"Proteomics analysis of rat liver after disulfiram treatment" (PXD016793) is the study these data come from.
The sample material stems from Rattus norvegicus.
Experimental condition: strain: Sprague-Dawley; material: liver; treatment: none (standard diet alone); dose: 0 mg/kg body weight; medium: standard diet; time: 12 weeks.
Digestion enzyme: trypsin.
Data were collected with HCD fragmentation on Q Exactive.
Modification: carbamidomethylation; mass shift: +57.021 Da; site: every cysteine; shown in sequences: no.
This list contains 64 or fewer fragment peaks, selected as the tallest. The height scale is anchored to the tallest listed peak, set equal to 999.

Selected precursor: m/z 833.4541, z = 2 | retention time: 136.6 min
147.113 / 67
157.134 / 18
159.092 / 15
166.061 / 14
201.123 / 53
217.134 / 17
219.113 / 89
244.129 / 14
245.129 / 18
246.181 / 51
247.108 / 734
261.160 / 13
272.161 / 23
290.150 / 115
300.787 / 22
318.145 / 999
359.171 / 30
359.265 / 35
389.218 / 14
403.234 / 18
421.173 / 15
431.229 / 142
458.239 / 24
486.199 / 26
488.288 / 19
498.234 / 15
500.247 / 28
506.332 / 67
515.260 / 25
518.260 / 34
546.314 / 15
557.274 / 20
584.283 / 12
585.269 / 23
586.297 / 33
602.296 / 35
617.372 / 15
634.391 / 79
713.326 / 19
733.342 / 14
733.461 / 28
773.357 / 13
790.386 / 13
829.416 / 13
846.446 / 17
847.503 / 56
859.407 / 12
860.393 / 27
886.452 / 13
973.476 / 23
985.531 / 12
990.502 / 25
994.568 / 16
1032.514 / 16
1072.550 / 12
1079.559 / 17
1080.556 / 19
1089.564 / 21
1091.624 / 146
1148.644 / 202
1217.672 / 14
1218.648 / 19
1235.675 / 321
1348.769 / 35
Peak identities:
- y1, 147.113
- IS internal, 201.123
- PF-CO internal, 217.134
- a2, 219.113
- PF internal, 245.129
- y2, 246.181
- b2, 247.108
- FL internal, 261.160
- AIS internal, 272.161
- a3, 290.150
- b3, 318.145
- PFN internal, 359.171
- y3, 359.265
- QFL internal, 389.218
- a4, 403.234
- b4, 431.229
- PFNV internal, 458.239
- VQFL internal, 488.288
- b5-H2O, 500.247
- y4, 506.332
- b5, 518.260
- y9^2, 546.314
- b6-H2O, 557.274
- PFNVQ internal, 586.297
- y5, 634.391
- y6, 733.461
- y7, 847.503
- y8, 994.568
- b10, 1032.514
- y9, 1091.624
- y10, 1148.644
- y11-H2O, 1217.672
- y11-NH3, 1218.648
- y11, 1235.675
- y12, 1348.769
Proposed peptides: {"(fo)-AFAISGPFNVQFLVK": "90%"}
Theoretical neutral mass: 1664.8926 Da
Precursor error: +0.6 ppm
Explained intensity: 87%
Cleavages seen: 13 of 14
Neutral mass: 1664.894 Da
Residues the ladder does not order: A1-F2